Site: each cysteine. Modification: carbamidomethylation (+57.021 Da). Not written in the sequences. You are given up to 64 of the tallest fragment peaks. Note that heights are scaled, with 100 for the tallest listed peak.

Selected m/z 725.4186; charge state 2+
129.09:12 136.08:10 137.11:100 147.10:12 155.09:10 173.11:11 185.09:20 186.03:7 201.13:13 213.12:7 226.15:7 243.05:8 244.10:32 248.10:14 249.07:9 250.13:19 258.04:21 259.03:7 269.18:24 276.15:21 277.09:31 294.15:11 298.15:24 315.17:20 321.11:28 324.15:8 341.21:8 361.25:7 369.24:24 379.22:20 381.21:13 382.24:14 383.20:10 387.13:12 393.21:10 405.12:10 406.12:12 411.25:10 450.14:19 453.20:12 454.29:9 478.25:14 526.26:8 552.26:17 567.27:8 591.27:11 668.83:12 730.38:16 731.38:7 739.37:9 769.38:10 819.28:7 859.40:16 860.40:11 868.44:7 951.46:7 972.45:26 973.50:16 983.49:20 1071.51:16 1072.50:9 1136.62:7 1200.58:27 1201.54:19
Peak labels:
155.09,y1 +K[Label:13C(6)15N(2)]
269.18,y3 +GG
382.24,y4 +I
453.20,y5 +A
567.27,y6 +N
730.38,y7 +Y
859.40,y8 +E
972.45,y9 +L
1071.51,y10 +V
1200.58,y11 +E
668.83,y12^2 +K[Label:13C(6)15N(2)]
250.13,b2 +LK[Label:13C(6)15N(2)]
379.22,b3 +E
478.25,b4 +V
591.27,b5 +L
137.11,y1-H2O
361.25,b3-H2O
136.08,Y immonium
731.38,y7 13C
860.40,y8 13C
973.50,y9 13C
1072.50,y10 13C
1201.54,y11 13C
Proposed sequence: LK[Label:13C(6)15N(2)]EVLEYNAIGGK[Label:13C(6)15N(2)] - very high
Bond coverage: 11 of 12; Species: Homo sapiens; Stretches of unproven order: none

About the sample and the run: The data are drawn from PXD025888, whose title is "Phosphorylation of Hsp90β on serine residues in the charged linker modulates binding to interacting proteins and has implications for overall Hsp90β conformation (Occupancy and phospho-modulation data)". The sample was prepared from Homo sapiens. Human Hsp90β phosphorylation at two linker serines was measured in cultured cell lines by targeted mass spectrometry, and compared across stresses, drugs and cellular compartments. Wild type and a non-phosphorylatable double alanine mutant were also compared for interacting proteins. The instrument in this experiment was Orbitrap Fusion. Low-resolution MS/MS; allow 0.5 m/z on fragment masses.